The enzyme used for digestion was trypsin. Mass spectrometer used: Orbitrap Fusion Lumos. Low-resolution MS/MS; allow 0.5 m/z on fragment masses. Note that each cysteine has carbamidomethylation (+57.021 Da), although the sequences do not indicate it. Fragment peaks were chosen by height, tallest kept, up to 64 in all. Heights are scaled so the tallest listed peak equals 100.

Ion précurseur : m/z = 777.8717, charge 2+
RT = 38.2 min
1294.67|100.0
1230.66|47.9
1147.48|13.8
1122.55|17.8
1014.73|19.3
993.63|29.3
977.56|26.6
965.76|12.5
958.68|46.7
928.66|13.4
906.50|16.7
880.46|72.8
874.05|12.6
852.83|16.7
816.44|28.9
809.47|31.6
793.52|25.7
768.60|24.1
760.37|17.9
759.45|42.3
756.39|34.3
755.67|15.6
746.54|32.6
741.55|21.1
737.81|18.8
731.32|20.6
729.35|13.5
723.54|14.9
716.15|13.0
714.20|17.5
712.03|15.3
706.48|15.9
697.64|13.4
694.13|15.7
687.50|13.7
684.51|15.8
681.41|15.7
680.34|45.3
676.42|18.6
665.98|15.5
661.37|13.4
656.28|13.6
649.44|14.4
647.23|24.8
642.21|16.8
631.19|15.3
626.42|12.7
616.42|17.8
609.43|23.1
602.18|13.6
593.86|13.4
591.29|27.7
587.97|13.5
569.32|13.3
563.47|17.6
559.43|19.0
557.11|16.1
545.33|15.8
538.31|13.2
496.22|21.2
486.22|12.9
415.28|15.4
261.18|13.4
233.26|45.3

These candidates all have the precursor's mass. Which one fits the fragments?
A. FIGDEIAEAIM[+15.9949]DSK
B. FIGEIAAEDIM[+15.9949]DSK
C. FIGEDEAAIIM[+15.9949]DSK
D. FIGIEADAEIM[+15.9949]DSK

A; FIGDEIAEAIM[+15.9949]DSK. Matches (b and y ions) = 10 for A, 5 for B, 6 for C and 7 for D.

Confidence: confident
What each peak is:
233.26 → a(2)
261.18 → b(2)
415.28 → b(4)-H2O
496.22 → y(4)
591.29 → y(5)-H2O
609.43 → y(5)
680.34 → y(6)
681.41 → y(6) 13C
746.54 → b(7)
809.47 → y(7)
880.46 → y(8)
928.66 → b(9)-H2O
993.63 → y(9)
1122.55 → y(10)
1294.67 → y(12)